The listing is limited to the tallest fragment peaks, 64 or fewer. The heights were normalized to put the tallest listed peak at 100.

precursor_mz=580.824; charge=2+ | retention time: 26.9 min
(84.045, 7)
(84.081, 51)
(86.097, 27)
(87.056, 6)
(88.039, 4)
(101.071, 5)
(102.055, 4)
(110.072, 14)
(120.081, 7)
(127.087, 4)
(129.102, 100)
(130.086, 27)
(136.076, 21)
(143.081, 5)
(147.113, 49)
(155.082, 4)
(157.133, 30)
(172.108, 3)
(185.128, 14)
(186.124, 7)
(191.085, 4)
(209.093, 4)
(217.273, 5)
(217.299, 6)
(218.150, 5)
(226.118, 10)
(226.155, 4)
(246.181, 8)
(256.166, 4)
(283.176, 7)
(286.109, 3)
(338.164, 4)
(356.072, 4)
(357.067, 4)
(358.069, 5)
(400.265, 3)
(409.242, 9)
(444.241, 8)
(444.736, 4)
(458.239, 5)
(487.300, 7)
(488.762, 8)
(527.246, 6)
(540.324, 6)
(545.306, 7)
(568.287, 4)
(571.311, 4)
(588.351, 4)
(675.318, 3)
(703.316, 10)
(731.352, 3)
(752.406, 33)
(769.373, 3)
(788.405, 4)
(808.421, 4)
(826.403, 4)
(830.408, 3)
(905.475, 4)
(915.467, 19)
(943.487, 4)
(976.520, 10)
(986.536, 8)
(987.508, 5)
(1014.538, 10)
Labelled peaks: y1 +K (147.113) | y2 +V (246.181) | y3 +Y (409.242) | y7 (905.475) | y8 +A (976.520) | y8^2 (488.762) | y9^2 +L (545.306) | b2 +AL (185.128) | b3 +A (256.166) | b5 +QR (540.324) | b7 +PD (752.406) | b8 +Y (915.467) | b8^2 (458.239) | b9 +V (1014.538) | y1-H2O (129.102) | y1-NH3 (130.086) | y7-H2O^2 (444.241) | y7-NH3^2 (444.736) | a2 (157.133) | a9 (986.536) | Imm-Q-NH3 (84.045) | Imm-K-NH3 (84.081) | Imm-L/I (86.097) | Imm-D (88.039) | Imm-Q (101.071) | Imm-Y (136.076)
Proposed peptide: ALAQRPDYVK 99%
Modified residues: none
Explained intensity: 71%
Bonds covered: 7 of 9
Protein match: Anaphase-promoting complex subunit 7 (Anapc7, Q9WVM3)
Observed mass: 1159.633 Da

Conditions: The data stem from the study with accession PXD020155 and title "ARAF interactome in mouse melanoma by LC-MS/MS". The biological source of the sample is Mus musculus. Sample details: strain: NRAS-mutated mouse melanoma cells; material: cultured melanoma cells; medium: HAM F-12 with 10% fetal bovine serum; extract: anti-ARAF immunoprecipitation, on-bead tryptic digest. The protease here was trypsin. Data were collected with HCD fragmentation on Q Exactive HF-X.